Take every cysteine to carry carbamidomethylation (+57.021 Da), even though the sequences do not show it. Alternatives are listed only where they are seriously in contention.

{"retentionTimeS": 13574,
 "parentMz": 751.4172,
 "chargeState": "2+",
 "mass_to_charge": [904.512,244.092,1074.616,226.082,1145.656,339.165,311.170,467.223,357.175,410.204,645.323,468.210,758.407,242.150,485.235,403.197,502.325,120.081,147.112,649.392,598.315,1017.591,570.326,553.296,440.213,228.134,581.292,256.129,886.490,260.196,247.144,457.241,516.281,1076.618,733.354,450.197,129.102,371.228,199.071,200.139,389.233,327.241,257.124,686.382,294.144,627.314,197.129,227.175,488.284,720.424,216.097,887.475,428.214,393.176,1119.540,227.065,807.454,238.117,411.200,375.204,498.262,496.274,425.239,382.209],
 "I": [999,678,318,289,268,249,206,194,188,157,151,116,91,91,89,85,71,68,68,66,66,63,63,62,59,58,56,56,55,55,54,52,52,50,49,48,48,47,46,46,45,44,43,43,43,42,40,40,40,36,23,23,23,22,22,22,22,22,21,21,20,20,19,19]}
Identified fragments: y8 904.512, b2 244.092, y10 1074.616, b2-H2O 226.082, y11 1145.656, b3-H2O 339.165, b5-H2O 467.223, b3 357.175, b4-H2O 410.204, PSAFLE internal 645.323, b5-NH3 468.210, IAG internal 242.150, b5 485.235, PSAF internal 403.197, y4 502.325, imm(F) 120.081, y1 147.112, y5 649.392, b6 598.315, y9 1017.591, a6 570.326, NI internal 228.134, b6-NH3 581.292, PSA internal 256.129, y8-H2O 886.490, y2 260.196, a5 457.241, PSAFL internal 516.281, y1-H2O 129.102, y3-H2O 371.228, NI-CO internal 200.139, y3 389.233, y6 720.424, a2 216.097, y8-NH3 887.475, b4 428.214, b2-NH3 227.065, y7 807.454, PSA-H2O internal 238.117
Hits:
* ENIAGIPSAFLELK, 0.99
Matched intensity: 81% | Bond coverage: 12 of 13 | From protein: Serine/arginine repetitive matrix protein 1 (SRRM1, Q8IYB3) | Neutral mass: 1500.820 Da

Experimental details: Taxon: Homo sapiens. Experimental condition: material: peripheral blood mononuclear cell nuclear extract; treatment: none (nuclear proteome); extract: nuclear extract, FASP digest; method: label-free, SAX fractionation; fraction: SAX pH 6. Fragmentation method: HCD.